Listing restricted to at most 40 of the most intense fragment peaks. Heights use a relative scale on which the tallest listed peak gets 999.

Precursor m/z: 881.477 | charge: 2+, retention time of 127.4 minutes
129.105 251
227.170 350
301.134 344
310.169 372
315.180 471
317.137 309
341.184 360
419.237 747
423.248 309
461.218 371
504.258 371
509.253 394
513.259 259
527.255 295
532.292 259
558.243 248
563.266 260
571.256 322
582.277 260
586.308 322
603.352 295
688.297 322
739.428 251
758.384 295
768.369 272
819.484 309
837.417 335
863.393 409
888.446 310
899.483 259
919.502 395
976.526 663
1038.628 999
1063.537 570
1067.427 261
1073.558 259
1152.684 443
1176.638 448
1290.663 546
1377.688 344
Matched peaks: 227.170 b2; 419.237 y3; 586.308 b6; 603.352 y5; 919.502 y8; 976.526 y9; 1063.537 y10; 1176.638 y11; 1290.663 y12; 1377.688 y13
Plausible peptides:
  LLASSNLSGTSQALPFR (99%)
Modifications: none | Monoisotopic mass: 1760.9421 Da | Share of listed intensity explained: 31% | Backbone bonds with an ion: 9 of 16 | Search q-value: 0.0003 | Measured neutral mass: 1760.939 Da | Order not fixed by the main ion series: A3-S4, T10-Q12, A13-L14, P15-R17

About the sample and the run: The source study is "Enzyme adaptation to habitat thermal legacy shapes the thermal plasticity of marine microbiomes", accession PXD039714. The sample: organism: marine sediment microbial community; material: marine sediment proteome. Proteolytic enzyme: trypsin. MS instrument: TripleTOF 5600.